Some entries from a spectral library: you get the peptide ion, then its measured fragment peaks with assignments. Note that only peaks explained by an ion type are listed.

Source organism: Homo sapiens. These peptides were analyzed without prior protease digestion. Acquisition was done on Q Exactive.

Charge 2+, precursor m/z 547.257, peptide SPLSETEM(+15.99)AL
	132.102 = 99 (y1)
	157.097 = 25 (a2)
	185.091 = 32 (b2)
	203.138 = 53 (y2)
	298.177 = 15 (b3)
	350.175 = 13 (y3)
	427.219 = 15 (int(PLSE))
	496.236 = 15 (b5-H2O)
	514.253 = 15 (b5)
	597.285 = 23 (b6-H2O)
	615.299 = 30 (b6)
	726.328 = 34 (b7-H2O)
	732.337 = 23 (y7-CH4SO)
	744.342 = 78 (b7)
	873.367 = 100 (b8-H2O)
	891.371 = 61 (b8)
Estimated probability: 99%